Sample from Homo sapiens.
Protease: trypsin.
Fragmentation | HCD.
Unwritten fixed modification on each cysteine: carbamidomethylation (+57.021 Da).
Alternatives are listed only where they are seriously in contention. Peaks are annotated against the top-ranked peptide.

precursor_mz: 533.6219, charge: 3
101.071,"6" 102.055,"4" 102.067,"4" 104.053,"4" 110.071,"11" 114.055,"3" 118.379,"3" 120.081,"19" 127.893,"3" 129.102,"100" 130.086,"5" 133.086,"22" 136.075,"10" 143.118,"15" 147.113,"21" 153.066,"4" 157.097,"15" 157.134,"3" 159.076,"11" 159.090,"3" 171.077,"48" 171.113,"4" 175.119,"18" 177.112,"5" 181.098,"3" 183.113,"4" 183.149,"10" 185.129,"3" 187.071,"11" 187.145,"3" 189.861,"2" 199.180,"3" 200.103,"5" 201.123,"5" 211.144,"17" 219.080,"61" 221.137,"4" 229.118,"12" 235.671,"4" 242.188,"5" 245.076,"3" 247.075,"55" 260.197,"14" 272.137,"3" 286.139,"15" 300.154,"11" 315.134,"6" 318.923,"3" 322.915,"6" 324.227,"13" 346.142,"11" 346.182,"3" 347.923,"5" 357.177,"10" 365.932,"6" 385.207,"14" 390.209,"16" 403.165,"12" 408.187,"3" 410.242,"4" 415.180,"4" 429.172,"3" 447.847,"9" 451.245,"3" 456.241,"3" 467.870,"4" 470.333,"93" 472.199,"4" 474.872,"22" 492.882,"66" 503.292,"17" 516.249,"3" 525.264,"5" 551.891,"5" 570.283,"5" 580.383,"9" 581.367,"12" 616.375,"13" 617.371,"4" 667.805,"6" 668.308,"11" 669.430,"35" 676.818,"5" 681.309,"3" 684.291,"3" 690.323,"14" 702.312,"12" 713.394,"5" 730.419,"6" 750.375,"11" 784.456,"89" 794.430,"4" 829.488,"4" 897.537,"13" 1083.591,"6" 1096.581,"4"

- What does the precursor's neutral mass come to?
  With 1.00728 as the proton mass, (m/z − 1.00728) × 3 = 1597.844 Da.

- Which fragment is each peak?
  y1+ (147.113) | y2+ (260.197) | y3++ (187.145) | y4+ (470.333) | y4++ (235.671) | y6+ (669.430) | y7+ (784.456) | y8+ (897.537) | b2+ (247.075) | b3+ (346.142) | b4+ (403.165) | b5+ (516.249) | b7+ (702.312) | y1-H2O+ (129.102) | y1-NH3+ (130.086) | y2-H2O+ (242.188) | y5-NH3+ (581.367) | a2+ (219.080) | int. GLD (286.139) | int. LDA (300.154) | int. PLL (324.227) | int. GLDA (357.177) | int. VGLD (385.207) | int. AQPL (410.242) | int. DALD (415.180) | immonium Q (101.071) | immonium M (104.053)

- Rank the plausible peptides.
  DMVGLDALDAQPLLK - near certain

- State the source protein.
  Angiotensin-converting enzyme (ACE, P12821), residues 587 to 601.